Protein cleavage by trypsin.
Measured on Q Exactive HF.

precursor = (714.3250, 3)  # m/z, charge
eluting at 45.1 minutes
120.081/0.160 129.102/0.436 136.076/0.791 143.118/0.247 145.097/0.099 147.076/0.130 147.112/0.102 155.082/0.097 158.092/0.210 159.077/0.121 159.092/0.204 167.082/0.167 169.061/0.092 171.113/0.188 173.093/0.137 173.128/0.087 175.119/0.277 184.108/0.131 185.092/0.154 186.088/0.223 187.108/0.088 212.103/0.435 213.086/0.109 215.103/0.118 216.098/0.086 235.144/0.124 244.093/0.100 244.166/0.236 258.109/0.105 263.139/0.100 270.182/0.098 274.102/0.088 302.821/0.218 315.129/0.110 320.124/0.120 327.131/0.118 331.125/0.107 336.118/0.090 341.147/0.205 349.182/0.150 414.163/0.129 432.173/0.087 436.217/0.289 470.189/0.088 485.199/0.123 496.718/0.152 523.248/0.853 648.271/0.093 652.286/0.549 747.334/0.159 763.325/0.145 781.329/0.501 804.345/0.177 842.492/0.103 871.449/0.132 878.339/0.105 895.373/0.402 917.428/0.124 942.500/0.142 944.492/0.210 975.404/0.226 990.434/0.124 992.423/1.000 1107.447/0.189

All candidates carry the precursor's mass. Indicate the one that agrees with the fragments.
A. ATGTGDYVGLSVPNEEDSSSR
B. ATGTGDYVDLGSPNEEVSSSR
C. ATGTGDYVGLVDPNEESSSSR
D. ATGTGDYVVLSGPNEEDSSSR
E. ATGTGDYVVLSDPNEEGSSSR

ATGTGDYVGLVDPNEESSSSR, listed as C.

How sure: 99%
Peak annotations: 136.076: Imm-Y, 143.118: internal-GL-CO, 145.097: a2, 155.082: b2-H2O, 158.092: y1-NH3, 159.077: internal-TG, 171.113: internal-GL, 173.093: b2, 175.119: y1, 185.092: internal-DP-CO, 187.108: internal-VD-CO, 212.103: b3-H2O, 213.086: internal-DP, 215.103: internal-VD, 216.098: internal-GTG, 235.144: internal-YV-CO, 244.093: internal-NE, 263.139: internal-YV, 270.182: internal-VGL, 274.102: internal-TGD, 327.131: internal-DPN, 331.125: internal-GTGD, 336.118: internal-GDY, 341.147: internal-PNE, 349.182: y3, 436.217: y4, 470.189: internal-PNEE, 485.199: b6-H2O, 496.718: y9++, 523.248: y5, 648.271: b7-H2O, 652.286: y6, 747.334: b8-H2O, 763.325: y7-H2O, 781.329: y7, 804.345: b9-H2O, 878.339: y8-NH3, 895.373: y8, 917.428: b10-H2O, 975.404: y9-NH3, 992.423: y9, 1107.447: y10